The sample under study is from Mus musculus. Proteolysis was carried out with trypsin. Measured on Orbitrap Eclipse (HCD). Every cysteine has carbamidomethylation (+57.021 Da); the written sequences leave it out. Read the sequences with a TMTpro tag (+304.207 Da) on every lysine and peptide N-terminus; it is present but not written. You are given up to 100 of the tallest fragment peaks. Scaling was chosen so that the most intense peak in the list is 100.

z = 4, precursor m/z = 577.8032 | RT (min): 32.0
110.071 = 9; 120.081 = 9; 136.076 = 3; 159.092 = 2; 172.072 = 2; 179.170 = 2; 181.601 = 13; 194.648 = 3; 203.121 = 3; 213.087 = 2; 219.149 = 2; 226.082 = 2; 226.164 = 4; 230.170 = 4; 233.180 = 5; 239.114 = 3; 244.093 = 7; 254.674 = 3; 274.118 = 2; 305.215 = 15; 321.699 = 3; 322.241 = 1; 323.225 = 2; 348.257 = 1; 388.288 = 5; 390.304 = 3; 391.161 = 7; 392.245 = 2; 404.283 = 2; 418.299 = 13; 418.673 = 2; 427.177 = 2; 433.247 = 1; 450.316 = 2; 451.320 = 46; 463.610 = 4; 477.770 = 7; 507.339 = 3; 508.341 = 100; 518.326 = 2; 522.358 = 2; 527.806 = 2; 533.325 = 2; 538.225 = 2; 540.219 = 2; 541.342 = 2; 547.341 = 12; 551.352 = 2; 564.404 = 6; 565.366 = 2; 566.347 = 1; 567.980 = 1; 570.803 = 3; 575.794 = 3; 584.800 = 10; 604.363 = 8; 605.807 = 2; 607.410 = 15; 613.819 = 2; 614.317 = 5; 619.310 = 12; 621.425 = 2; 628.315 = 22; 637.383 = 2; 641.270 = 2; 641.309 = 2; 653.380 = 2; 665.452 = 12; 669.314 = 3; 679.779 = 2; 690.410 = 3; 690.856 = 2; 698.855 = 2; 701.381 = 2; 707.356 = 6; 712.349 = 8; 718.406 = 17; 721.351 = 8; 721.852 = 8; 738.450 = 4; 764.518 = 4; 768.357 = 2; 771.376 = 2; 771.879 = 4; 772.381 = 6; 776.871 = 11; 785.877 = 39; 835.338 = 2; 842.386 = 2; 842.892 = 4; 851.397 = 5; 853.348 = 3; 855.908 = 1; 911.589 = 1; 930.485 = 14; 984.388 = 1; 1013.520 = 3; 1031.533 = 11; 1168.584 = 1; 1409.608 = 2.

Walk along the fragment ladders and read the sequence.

The precursor at m/z 577.8032, charge 4+, has a neutral mass of 2307.184 Da.

Reading the y ions from the C-terminus, with water plus a proton (19.018) as the start:
y1 451.320: +432.302 = K(+304.21)
y2 508.341: +57.021 = G
y3 607.410: +99.069 = V
y4 738.450: +131.040 = M
From the last y ion to the intact peptide (MH+): 1569.74 = residues left unassigned

The b ions, taken from the N-terminus, build up from a proton (1.007):
b1 418.299: +417.292 = L/I with the terminal +304.21
b2 547.341: +129.042 = E
b3 604.363: +57.022 = G
b4 718.406: +114.043 = N
b6 930.485: +212.079 = a mass that would fit D + P
b7 1031.533: +101.048 = T
b8 1168.584: +137.051 = H

Given the precursor mass, the b ion at 1168.584 and the y ion at 738.450 break bonds that are 402.16 apart: residues left unassigned

That gives LEGN(212.079 Da)TH(402.16 Da)MVGK; these steps do not settle the rest. Any L could be I.

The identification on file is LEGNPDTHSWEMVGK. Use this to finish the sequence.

- PD: calculated 212.080, observed 212.079
- SWE: calculated 402.154, observed 402.16
The whole peptide comes to 2307.181 Da, against 2307.184 measured.

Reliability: 99%
Annotated peaks: y1 451.320, y1²⁺ 226.164, y2 508.341, y2²⁺ 254.674, y3 607.410, y4 738.450, y7²⁺ 570.803, b1 418.299, b2 547.341, b3 604.363, b4 718.406, b6 930.485, b7 1031.533, b8 1168.584, b8²⁺ 584.800, b9²⁺ 628.315, b10²⁺ 721.351, b11²⁺ 785.877, b12²⁺ 851.397, b4-NH3 701.381, b7-H2O 1013.520, b8-H2O²⁺ 575.794, b9-H2O²⁺ 619.310, b10-H2O²⁺ 712.349, b11-H2O²⁺ 776.871, b12-H2O²⁺ 842.386, a1 390.304, a4 690.410, internal-GN 172.072, internal-PD 213.087, internal-TH 239.114, internal-SW 274.118, internal-PDTHS 538.225, internal-HSWE 540.219, Imm-H 110.071, Imm-W 159.092, intact tag 305.215, b10²⁺ M+1 721.852